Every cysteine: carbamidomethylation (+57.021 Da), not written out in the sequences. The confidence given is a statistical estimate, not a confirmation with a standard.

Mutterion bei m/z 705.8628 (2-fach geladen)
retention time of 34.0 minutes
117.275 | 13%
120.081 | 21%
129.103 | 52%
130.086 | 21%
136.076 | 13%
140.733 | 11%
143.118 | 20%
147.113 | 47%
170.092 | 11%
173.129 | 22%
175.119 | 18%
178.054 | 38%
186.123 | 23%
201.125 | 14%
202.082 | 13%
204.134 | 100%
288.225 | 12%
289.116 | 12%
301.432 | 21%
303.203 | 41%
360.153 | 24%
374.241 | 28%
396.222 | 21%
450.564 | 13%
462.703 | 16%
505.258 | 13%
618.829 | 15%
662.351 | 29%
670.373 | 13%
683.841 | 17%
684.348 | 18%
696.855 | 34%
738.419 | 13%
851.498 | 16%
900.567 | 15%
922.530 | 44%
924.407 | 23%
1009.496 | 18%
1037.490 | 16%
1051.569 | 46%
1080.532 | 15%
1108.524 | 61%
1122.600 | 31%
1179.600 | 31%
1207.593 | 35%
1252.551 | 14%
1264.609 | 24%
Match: no peptide assigned

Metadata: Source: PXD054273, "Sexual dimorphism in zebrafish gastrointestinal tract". Derived from Danio rerio. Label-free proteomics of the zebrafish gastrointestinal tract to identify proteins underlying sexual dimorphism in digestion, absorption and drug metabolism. Sample details: material: gastrointestinal tract. Cleavage enzyme: trypsin. Instrument = Q Exactive HF; fragmentation = HCD.